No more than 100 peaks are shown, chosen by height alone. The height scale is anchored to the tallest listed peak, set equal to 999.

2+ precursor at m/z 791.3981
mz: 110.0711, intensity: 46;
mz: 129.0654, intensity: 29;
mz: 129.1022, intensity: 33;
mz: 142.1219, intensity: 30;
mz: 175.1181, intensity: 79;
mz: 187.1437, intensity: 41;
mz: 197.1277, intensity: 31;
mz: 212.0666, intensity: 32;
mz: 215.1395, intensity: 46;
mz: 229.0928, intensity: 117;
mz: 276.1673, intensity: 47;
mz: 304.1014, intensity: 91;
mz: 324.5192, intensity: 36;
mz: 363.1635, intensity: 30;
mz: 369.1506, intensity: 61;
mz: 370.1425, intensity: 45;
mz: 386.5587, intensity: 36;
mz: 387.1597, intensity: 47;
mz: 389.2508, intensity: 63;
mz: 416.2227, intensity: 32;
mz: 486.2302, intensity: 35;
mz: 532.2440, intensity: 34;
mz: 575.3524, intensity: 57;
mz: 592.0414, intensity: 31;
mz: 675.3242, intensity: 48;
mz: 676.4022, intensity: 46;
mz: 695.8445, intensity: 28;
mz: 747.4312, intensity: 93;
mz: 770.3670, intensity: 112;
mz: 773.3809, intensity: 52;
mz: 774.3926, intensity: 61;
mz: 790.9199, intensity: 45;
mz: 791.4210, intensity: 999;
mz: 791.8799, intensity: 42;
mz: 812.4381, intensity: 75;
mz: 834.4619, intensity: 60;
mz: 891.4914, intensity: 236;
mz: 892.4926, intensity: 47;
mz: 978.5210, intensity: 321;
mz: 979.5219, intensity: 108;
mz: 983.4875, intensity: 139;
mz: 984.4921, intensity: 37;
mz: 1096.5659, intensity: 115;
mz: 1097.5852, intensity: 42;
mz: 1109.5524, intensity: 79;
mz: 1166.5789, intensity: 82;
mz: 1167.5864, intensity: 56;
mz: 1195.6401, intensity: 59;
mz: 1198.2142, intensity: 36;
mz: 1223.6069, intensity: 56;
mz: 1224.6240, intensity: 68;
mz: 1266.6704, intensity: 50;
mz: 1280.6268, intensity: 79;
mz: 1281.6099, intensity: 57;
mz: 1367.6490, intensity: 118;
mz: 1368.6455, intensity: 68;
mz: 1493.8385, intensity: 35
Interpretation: ITSGGGMSGSATSVTIR [firm, 99%]
Mods: none
Molecular formula: C63H112N20O25S
Intensity explained: 39%
Bonds covered: 13 of 16
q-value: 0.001
Precursor neutral mass: 1580.782 Da
Cleavage: one end was not made by the enzyme
Interpreted peaks:
ion	m/z
y1	175.1181
a2	187.1437
b2-H2O	197.1277
b2	215.1395
y3	389.2508
y5	575.3524
y15-H2O^2	675.3242
y6	676.4022
y7	747.4312
y8	834.4619
y9	891.4914
y9+i	892.4926
y10	978.5210
y10+i	979.5219
y11	1109.5524
y12	1166.5789
y12+i	1167.5864
y13	1223.6069
y14	1280.6268
y15	1367.6490
y15+i	1368.6455

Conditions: Origin (species): Maribacter sp. MAR_2009_72. Protein digestion was performed with trypsin. The instrument in this experiment was Q Exactive HF; ions were fragmented by HCD.